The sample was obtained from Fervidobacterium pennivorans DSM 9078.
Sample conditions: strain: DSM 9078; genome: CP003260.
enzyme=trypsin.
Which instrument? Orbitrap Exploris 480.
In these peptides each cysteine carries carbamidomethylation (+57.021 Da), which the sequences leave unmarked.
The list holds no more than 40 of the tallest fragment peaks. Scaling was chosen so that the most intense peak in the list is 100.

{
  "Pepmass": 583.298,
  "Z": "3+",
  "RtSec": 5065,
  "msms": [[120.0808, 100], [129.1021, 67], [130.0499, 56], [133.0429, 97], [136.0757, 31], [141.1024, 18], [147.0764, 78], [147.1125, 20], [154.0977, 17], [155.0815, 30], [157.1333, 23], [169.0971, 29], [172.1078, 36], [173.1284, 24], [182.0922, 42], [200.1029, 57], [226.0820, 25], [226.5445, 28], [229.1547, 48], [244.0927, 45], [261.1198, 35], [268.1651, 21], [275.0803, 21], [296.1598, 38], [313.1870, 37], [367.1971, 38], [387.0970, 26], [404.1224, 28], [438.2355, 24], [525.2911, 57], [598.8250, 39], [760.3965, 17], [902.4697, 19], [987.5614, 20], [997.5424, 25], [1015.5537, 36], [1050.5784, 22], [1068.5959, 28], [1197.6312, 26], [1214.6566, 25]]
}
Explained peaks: 147.0764 -> y1 | 261.1198 -> y2 | 200.1029 -> b2 | 313.1870 -> b3 | 1214.6566 -> b11 | 130.0499 -> y1-NH3 | 244.0927 -> y2-NH3 | 404.1224 -> y3-NH3 | 182.0922 -> b2-H2O | 296.1598 -> b3-NH3 | 367.1971 -> b4-NH3 | 438.2355 -> b5-NH3 | 525.2911 -> b10-H2O++ | 1197.6312 -> b11-NH3 | 598.8250 -> b11-H2O++ | 172.1078 -> a2 | 275.0803 -> int(CN) | 120.0808 -> immonium F | 133.0429 -> immonium C(cam)
Plausible peptides:
- QAIAALIDRDFICNQ: about even, 45%
- QALAALIDRDFICNQ: about even, 45%
I/L variants: identical fragment masses.
Observed mass: 1746.872 Da